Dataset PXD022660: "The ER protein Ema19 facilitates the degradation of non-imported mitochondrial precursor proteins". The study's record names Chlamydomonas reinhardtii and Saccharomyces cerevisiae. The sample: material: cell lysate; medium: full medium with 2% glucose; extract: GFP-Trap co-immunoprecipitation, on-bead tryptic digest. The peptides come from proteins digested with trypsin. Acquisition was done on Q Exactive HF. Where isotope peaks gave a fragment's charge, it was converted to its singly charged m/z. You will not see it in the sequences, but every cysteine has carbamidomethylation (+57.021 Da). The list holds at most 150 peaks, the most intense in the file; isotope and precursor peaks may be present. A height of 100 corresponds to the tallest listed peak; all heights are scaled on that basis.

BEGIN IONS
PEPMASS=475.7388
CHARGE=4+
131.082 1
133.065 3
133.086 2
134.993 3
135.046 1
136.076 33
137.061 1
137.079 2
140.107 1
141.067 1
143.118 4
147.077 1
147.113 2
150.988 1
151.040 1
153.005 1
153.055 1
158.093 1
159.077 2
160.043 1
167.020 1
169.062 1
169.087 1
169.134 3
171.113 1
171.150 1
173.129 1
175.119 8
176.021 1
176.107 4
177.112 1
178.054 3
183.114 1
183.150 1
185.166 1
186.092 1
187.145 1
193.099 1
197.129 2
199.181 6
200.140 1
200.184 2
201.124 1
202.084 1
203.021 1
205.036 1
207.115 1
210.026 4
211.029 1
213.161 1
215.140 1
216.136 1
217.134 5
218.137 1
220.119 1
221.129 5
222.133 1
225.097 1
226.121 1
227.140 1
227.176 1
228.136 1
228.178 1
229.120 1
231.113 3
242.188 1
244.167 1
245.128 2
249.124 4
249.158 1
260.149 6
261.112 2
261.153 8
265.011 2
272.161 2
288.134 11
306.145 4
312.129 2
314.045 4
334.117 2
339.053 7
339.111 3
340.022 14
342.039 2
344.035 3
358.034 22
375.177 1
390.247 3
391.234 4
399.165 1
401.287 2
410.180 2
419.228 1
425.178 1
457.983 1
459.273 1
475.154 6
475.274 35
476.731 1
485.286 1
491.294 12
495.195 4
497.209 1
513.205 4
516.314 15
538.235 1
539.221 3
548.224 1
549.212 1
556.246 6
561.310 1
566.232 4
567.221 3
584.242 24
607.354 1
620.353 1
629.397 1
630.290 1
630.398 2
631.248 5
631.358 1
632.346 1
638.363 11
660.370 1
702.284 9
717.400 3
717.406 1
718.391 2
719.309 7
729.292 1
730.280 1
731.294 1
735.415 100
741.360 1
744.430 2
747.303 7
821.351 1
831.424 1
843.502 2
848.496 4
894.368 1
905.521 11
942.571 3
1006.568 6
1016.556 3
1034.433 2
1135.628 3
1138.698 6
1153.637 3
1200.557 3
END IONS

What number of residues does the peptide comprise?
Residues: 17.

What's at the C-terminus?
Arginine, symbol R.

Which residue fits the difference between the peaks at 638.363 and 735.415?
The residue matching the gap of 97.052 is proline (P), residue mass 97.053.

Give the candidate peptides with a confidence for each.
SSHSNAYFTGLPFTSKR [confident]

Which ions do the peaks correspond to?
y(1) at 175.119; y(3) at 390.247; y(4) at 491.294; y(5) at 638.363; y(6) at 735.415; y(7) at 848.496; y(8) at 905.521; y(9) at 1006.568; y(10) at 1153.637; b(3) at 312.129; b(4) at 399.165; b(5) at 513.205; b(6) at 584.242; b(7) at 747.303; b(8) at 894.368; y(1)-NH3 at 158.093; y(5)-H2O at 620.353; y(6)-H2O at 717.406; y(6)-NH3 at 718.391; y(10)-H2O at 1135.628; b(5)-H2O at 495.195; b(6)-H2O at 566.232; b(6)-NH3 at 567.221; b(7)-H2O at 729.292; b(7)-NH3 at 730.280; b(10)-H2O at 1034.433; a(2) at 147.077; a(6) at 556.246; a(7) at 719.309; int. TG-CO at 131.082; int. TG-H2O at 141.067; int. GL-CO at 143.118; int. TG at 159.077; int. GL at 171.113; int. SN at 202.084; int. SK at 216.136; int. PF-CO at 217.134; int. FT-CO at 221.129; int. SH at 225.097; int. FT-H2O at 231.113; int. PF at 245.128; int. FT at 249.124; int. TGL at 272.161; int. FTG-H2O at 288.134; int. FTG at 306.145; int. HSNA at 410.180; int. FTGL at 419.228; imm. Y at 136.076; imm. Y iso1 at 137.079; int. PF-CO iso1 at 218.137; int. FT-CO iso1 at 222.133

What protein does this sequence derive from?
CAAX prenyl protease 1 (STE24, P47154, Saccharomyces cerevisiae), residues 259 to 275.

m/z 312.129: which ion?
The peak at m/z 312.129 comes from b(3), that is, the first 3 residues (SSH), charge 1+.